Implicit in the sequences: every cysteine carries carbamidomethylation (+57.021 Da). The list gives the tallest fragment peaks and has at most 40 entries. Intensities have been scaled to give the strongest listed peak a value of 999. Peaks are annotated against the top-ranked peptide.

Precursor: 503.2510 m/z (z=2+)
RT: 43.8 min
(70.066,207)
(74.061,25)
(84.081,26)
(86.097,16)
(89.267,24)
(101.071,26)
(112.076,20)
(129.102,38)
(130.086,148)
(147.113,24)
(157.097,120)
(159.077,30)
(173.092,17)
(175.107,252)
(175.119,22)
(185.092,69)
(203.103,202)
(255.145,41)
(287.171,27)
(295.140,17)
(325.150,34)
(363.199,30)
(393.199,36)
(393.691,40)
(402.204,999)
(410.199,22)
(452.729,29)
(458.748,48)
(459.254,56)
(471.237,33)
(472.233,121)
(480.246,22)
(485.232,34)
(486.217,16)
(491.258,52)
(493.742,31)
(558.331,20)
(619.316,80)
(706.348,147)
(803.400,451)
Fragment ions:
y1: 175.12
y3: 363.20
y4: 491.26
y5: 619.32
y6: 706.35
y7: 803.40
y7^2: 402.20
y8^2: 452.73
b2: 203.10
y7-H2O^2: 393.20
y7-NH3^2: 393.69
b2-H2O: 185.09
a1: 74.06
a2: 175.11
imm. P: 70.07
imm. Q: 101.07
Rank 1: TTPSQQSTR
Assignment confidence: 99%
Mods: none
Formula: C39H68N14O17
Calculated monoisotopic mass: 1004.4887 Da
Precursor mass error: -1.2 ppm
Cleavages seen: 7 of 8
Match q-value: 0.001
Residues the ladder does not order: S7-T8

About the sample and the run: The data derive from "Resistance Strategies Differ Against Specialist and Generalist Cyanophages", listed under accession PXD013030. Conditions of this sample: organism: Synechococcus; treatment: cyanophage infection. The protease used was trypsin. The mass spectrometer used was Q Exactive, with HCD as the fragmentation method.